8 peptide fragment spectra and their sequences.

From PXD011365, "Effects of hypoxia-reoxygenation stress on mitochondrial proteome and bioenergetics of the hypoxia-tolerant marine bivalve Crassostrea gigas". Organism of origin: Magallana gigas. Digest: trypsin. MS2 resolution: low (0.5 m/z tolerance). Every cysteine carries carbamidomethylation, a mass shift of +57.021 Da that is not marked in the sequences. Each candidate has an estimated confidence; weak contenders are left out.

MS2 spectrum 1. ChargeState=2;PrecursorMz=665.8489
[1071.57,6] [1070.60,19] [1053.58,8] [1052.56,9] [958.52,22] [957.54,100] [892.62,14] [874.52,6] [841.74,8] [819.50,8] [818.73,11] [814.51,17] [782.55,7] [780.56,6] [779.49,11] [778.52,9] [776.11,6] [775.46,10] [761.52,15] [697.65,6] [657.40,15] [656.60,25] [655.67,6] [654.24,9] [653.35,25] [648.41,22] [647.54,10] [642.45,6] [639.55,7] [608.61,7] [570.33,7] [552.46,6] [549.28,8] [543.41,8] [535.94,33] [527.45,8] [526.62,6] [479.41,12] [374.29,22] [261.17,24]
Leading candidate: MELPVIVEDGTK
Confidence: 0.90
Molecular formula: C58H99N13O20S
Backbone bonds with an ion: 5 of 11
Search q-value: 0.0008
Marked peaks:
| m/z | ion |
|---|---|
| 549.28 | y5 |
| 648.41 | y6 |
| 761.52 | y7 |
| 957.54 | y9 |
| 479.41 | y9^2 |
| 1070.60 | y10 |
| 535.94 | y10^2 |
| 261.17 | b2 |
| 374.29 | b3 |
| 570.33 | b5 |
| 782.55 | b7 |
| 552.46 | b5-H2O |
| 958.52 | y9 iso1 |
| 1071.57 | y10 iso1 |

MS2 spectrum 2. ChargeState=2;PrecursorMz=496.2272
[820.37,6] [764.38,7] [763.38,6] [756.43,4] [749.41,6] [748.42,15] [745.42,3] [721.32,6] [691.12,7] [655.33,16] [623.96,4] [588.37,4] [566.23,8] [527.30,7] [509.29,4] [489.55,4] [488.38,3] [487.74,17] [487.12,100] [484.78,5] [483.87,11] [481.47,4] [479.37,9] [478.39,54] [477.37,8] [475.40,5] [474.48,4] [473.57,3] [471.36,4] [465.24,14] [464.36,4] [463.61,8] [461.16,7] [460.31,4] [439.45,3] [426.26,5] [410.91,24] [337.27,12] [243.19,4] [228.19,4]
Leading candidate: LNPTTQTGC
Confidence: 0.98
Molecular formula: C39H66N12O16S
Backbone bonds with an ion: 5 of 8
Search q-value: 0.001
Marked peaks:
| m/z | ion |
|---|---|
| 337.27 | y3 |
| 465.24 | y4 |
| 566.23 | y5 |
| 764.38 | y7 |
| 228.19 | b2 |
| 426.26 | b4 |
| 527.30 | b5 |
| 655.33 | b6 |
| 756.43 | b7 |
| 509.29 | b5-H2O |
| 487.12 | prec-H2O^2 |

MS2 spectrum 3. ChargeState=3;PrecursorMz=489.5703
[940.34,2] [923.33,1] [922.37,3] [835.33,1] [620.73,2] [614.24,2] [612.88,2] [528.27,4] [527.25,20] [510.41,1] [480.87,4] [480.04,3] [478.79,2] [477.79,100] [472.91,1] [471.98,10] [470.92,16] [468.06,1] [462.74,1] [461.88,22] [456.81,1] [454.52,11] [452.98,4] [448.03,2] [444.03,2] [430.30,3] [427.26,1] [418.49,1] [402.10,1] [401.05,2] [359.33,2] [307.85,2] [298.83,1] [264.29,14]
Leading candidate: EIQHSGSNSPASPR
Confidence: 0.90
Molecular formula: C59H95N21O23
Backbone bonds with an ion: 4 of 13
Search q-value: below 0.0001
Marked peaks:
| m/z | ion |
|---|---|
| 359.33 | y3 |
| 430.30 | y4 |
| 527.25 | y5 |
| 264.29 | y5^2 |
| 307.85 | y6^2 |
| 470.92 | b9^2 |
| 922.37 | b9-H2O |
| 461.88 | b9-H2O^2 |
| 528.27 | y5 iso1 |
| 923.33 | b9-H2O iso1 |

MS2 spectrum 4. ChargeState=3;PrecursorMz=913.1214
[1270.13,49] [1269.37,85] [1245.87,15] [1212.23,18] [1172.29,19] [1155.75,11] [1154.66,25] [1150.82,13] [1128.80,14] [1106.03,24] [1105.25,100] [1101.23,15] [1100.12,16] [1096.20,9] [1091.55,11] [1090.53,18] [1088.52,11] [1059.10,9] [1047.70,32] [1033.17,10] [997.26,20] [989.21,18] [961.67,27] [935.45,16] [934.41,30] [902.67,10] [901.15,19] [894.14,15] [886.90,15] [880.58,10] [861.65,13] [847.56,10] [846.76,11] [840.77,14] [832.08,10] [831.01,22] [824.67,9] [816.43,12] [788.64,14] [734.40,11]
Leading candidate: SINDVDTALSFYHLAGVSIDEETLK
Confidence: 0.99
Molecular formula: C121H189N29O43
Backbone bonds with an ion: 11 of 24
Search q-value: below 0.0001
Marked peaks:
| m/z | ion |
|---|---|
| 734.40 | y6 |
| 934.41 | y8 |
| 1090.53 | y10 |
| 861.65 | y15^2 |
| 961.67 | y17^2 |
| 997.26 | y18^2 |
| 1047.70 | y19^2 |
| 1105.25 | y20^2 |
| 1154.66 | y21^2 |
| 1212.23 | y22^2 |
| 1269.37 | y23^2 |
| 816.43 | b8 |
| 824.67 | b15^2 |
| 902.67 | b17^2 |
| 935.45 | y8 iso1 |
| 1091.55 | y10 iso1 |

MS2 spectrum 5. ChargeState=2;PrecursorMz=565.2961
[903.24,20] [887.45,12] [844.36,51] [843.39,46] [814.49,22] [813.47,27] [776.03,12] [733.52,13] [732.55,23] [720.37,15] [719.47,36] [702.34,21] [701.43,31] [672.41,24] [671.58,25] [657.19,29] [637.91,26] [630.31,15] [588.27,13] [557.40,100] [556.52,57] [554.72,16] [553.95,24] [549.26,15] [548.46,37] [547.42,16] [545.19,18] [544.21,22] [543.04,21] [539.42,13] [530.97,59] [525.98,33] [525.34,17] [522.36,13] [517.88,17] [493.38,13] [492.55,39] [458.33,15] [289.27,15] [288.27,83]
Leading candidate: AEDIADQVLR
Confidence: 0.90
Molecular formula: C47H80N14O18
Backbone bonds with an ion: 3 of 9
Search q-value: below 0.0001
Marked peaks:
| m/z | ion |
|---|---|
| 288.27 | y2 |
| 630.31 | y5 |
| 701.43 | y6 |
| 556.52 | prec-H2O^2 |

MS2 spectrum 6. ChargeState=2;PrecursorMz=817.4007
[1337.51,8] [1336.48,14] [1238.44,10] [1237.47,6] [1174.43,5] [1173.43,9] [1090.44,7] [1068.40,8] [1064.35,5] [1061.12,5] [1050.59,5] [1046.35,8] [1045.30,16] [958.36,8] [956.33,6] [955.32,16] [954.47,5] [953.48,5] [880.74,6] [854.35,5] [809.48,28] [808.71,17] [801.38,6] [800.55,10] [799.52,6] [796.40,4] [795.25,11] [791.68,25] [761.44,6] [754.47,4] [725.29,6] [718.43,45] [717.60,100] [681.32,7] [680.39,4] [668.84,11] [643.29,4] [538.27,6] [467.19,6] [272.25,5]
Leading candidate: ISPVFDDNDELIEK
Confidence: 0.90
Molecular formula: C72H112N16O27
Backbone bonds with an ion: 4 of 13
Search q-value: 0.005
Marked peaks:
| m/z | ion |
|---|---|
| 1090.44 | y9 |
| 1237.47 | y10 |
| 1336.48 | y11 |
| 668.84 | y11^2 |
| 717.60 | y12^2 |
| 958.36 | y8-NH3 |
| 1337.51 | y11 iso1 |

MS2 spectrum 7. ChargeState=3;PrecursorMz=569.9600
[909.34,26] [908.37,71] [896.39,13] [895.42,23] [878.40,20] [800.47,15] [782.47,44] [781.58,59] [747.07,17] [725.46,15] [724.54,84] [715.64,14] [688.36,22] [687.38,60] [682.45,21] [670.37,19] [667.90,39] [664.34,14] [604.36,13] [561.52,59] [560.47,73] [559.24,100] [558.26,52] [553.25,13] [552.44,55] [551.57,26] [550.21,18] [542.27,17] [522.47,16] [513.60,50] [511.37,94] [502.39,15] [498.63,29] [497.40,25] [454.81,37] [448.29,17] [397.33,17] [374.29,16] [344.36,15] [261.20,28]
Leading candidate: HAVIENEDIQGQINK
Confidence: 0.99
Molecular formula: C72H118N22O26
Backbone bonds with an ion: 9 of 14
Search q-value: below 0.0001
Marked peaks:
| m/z | ion |
|---|---|
| 261.20 | y2 |
| 374.29 | y3 |
| 559.24 | y5 |
| 687.38 | y6 |
| 344.36 | y6^2 |
| 800.47 | y7 |
| 550.21 | b5 |
| 664.34 | b6 |
| 397.33 | b7^2 |
| 908.37 | b8 |
| 454.81 | b8^2 |
| 511.37 | b9^2 |
| 667.90 | b12^2 |
| 724.54 | b13^2 |
| 781.58 | b14^2 |
| 542.27 | y5-NH3 |
| 670.37 | y6-NH3 |
| 502.39 | y4 or b9-H2O^2 |
| 688.36 | y6 iso1 |
| 909.34 | b8 iso1 |

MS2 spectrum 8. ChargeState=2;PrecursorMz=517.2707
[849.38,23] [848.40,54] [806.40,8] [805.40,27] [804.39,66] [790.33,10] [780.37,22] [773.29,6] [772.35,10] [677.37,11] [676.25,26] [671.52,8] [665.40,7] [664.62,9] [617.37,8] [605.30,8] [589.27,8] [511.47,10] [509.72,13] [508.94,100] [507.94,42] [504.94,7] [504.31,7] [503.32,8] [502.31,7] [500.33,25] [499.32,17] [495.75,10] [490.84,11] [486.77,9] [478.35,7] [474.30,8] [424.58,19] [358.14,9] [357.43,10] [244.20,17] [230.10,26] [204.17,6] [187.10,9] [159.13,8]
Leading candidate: TQQSMTLPK
Confidence: 0.99
Molecular formula: C43H76N12O15S
Backbone bonds with an ion: 4 of 8
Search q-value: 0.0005
Marked peaks:
| m/z | ion |
|---|---|
| 244.20 | y2 |
| 589.27 | y5 |
| 676.25 | y6 |
| 804.39 | y7 |
| 230.10 | b2 |
| 358.14 | b3 |
| 790.33 | b7 |
| 772.35 | b7-H2O |
| 507.94 | prec-H2O^2 |
| 805.40 | y7 iso1 |